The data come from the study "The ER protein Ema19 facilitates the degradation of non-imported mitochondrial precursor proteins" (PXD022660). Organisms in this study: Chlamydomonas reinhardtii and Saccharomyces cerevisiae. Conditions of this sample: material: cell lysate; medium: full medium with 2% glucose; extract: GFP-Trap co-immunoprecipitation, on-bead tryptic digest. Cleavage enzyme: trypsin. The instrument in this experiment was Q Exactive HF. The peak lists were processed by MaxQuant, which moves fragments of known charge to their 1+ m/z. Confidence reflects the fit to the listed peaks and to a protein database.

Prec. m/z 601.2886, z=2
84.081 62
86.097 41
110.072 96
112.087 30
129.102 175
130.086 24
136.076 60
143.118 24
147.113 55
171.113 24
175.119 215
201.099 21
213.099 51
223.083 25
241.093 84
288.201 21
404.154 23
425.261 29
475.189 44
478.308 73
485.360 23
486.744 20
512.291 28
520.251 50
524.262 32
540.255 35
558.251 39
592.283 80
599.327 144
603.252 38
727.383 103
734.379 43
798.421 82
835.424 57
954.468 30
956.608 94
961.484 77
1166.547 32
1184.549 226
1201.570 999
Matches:
1. H(ox)SYAQSSHIR, 70%
Observed mass: 1200.563 Da
What each peak is: imm(L/I) (86.10), imm(H) (110.07), imm(R-NH3) (112.09), imm(Y) (136.08), y(1) (175.12), a(2) (213.10), b(2)-H2O (223.08), b(2) (241.09), y(2) (288.20), b(3) (404.15), y(3) (425.26), b(4) (475.19), y(4) (512.29), precursor-H2O++ (592.28), y(5) (599.33), b(5) (603.25), y(6) (727.38), y(7) (798.42), y(8) (961.48), precursor (1201.57)